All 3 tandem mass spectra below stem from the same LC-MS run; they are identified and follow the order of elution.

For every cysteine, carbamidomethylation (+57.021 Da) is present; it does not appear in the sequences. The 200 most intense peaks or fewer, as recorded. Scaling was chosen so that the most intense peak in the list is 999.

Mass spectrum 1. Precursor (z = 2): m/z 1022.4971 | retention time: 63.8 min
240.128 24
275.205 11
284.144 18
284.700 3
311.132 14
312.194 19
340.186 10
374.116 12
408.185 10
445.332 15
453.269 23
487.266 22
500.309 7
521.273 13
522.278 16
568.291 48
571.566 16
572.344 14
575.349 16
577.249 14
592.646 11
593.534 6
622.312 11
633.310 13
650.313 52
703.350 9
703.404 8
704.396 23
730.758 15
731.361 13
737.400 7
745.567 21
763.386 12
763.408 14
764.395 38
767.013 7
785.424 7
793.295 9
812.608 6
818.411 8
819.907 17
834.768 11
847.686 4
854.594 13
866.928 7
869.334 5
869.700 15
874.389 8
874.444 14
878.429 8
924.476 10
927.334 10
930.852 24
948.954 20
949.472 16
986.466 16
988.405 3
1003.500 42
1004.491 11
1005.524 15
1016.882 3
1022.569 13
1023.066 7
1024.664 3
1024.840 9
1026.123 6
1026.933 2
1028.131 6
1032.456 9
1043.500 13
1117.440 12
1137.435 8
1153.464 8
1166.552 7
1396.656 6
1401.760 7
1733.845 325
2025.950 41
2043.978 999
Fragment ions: 275.21 -> y(2) +KK | 703.40 -> y(6) | 818.41 -> y(7) +D | 1003.50 -> y(9) +GQ | 1166.55 -> y(10) +Y | 1733.85 -> y(15) | 948.95 -> y(16)++ +Y | 311.13 -> b(2) +FY | 408.19 -> b(3) +P | 521.27 -> b(4) +L | 650.31 -> b(5) +E | 763.41 -> b(6) +I | 878.43 -> b(7) +D | 986.47 -> y(9)-NH3 | 2043.98 -> prec | 340.19 -> PLE internal | 374.12 -> DEE internal | 453.27 -> PLEI internal | 568.29 -> PLEID internal
Leading candidate: FYPLEIDYGQDEEAVKK (90%)
Calculated monoisotopic mass: 2042.9837 Da
Share of listed intensity explained: 69%
Bonds covered: 11 of 16
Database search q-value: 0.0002
Protein: Poly [ADP-ribose] polymerase 1 (PARP1, P18493)
Taxon: Bos taurus

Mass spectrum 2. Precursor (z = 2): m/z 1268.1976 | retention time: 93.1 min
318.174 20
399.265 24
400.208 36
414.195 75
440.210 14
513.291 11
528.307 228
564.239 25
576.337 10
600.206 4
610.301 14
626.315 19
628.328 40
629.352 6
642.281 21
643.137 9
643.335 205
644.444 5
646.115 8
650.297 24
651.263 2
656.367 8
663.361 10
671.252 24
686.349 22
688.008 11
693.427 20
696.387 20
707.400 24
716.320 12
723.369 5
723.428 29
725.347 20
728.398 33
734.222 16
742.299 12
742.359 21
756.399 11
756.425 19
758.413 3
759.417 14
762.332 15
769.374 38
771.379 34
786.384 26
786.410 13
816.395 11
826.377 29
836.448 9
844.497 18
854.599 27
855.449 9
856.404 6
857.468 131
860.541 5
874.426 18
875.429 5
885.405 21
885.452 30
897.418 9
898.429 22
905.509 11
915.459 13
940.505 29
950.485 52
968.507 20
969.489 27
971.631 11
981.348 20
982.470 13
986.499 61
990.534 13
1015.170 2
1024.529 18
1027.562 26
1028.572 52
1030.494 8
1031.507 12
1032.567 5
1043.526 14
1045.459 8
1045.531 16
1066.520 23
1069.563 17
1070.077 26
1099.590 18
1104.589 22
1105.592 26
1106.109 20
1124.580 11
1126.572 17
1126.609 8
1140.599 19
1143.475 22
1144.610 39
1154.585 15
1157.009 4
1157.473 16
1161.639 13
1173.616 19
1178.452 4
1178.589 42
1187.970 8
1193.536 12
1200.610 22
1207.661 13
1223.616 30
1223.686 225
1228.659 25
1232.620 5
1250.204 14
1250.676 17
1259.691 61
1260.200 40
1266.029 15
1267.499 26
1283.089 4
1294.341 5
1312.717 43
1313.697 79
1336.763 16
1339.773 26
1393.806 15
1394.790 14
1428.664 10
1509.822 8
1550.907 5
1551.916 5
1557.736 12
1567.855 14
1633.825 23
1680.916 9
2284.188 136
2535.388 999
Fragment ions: 318.17 -> y(3) +NGK | 528.31 -> y(5) +PI | 643.34 -> y(6) +D | 756.43 -> y(7) +I | 857.47 -> y(8) +T | 1027.56 -> y(10) +GI | 1223.69 -> y(12) +PV | 1336.76 -> y(13) +L | 1393.81 -> y(14) +G | 1104.59 -> y(23)++ | 399.27 -> b(4) | 513.29 -> b(5) +N | 628.33 -> b(6) +D | 786.41 -> b(8) +GT | 986.50 -> b(10) +SL | 1043.53 -> b(11) +G | 1312.72 -> b(14) +VGL | 626.32 -> y(6)-NH3 | 769.37 -> b(8)-NH3 | 856.40 -> b(9)-NH3 | 968.51 -> b(10)-H2O | 969.49 -> b(10)-NH3 | 1124.58 -> b(12)-H2O | 1259.69 -> prec-NH3++ | 2535.39 -> prec | 414.20 -> IAND internal | 440.21 -> DPIN internal | 1260.20 -> prec-NH3++ isotope
Leading candidate: TLIANDGTSLGVGLPVGITIDPINGK (99%)
Calculated monoisotopic mass: 2534.3956 Da
Share of listed intensity explained: 56%
Bonds covered: 16 of 25
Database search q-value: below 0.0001
Protein: Low-density lipoprotein receptor-related protein 2 (LRP2, F1N6H1)
Taxon: Bos taurus

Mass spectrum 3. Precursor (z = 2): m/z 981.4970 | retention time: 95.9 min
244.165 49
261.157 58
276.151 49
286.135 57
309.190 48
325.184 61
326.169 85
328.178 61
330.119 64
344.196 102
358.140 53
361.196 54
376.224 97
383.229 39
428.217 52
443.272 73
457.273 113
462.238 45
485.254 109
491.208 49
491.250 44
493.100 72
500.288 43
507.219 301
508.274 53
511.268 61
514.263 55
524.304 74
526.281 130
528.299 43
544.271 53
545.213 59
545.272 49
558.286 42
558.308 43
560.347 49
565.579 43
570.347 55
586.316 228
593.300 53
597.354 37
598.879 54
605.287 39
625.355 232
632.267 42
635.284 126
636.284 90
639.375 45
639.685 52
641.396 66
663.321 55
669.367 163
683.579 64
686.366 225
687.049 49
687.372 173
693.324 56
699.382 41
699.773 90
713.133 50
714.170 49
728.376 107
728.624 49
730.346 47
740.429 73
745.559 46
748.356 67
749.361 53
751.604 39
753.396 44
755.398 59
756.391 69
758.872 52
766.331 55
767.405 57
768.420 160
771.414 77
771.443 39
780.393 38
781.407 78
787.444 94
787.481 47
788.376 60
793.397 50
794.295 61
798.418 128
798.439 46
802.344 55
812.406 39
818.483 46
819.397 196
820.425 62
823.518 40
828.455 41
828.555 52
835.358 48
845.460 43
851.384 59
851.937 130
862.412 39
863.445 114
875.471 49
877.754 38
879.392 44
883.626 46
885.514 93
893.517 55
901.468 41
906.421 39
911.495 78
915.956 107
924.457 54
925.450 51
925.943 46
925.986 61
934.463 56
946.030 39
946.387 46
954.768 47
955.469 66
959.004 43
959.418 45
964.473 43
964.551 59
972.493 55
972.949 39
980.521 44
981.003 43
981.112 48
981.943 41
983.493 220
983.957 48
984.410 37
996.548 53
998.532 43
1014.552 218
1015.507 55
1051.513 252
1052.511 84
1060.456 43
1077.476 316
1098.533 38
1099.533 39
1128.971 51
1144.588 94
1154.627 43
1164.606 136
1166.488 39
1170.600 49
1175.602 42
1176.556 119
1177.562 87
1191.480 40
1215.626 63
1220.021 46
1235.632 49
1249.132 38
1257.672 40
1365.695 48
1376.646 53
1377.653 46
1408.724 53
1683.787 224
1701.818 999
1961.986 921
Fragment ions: 276.15 -> y(2) +EK | 507.22 -> y(4) +CA | 635.28 -> y(5) +Q | 748.36 -> y(6) +I | 819.40 -> y(7) +A | 1077.48 -> y(9) +EE | 1176.56 -> y(10) +V | 1376.65 -> y(12) +TV | 1701.82 -> y(15) +PVE | 261.16 -> b(2) +IF | 457.27 -> b(4) +PV | 586.32 -> b(5) +E | 885.51 -> b(8) +TVV | 1014.55 -> b(9) +E | 730.35 -> y(6)-H2O | 1060.46 -> y(9)-NH3 | 1683.79 -> y(15)-H2O | 915.96 -> y(16)-H2O++ | 669.37 -> b(6)-H2O | 768.42 -> b(7)-H2O | 996.55 -> b(9)-H2O | 972.49 -> prec-H2O++ | 326.17 -> PVE internal | 344.20 -> FPV internal | 526.28 -> PVETV internal | 636.28 -> y(5) isotope | 749.36 -> y(6) isotope | 1177.56 -> y(10) isotope | 1377.65 -> y(12) isotope
Leading candidate: IFPVETVVEEAIQCAEK (99%)
Calculated monoisotopic mass: 1960.9816 Da
Share of listed intensity explained: 32%
Bonds covered: 11 of 16
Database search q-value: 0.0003

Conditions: This sample is of Bos taurus origin. The proteins were cleaved with trypsin. Instrument | timsTOF.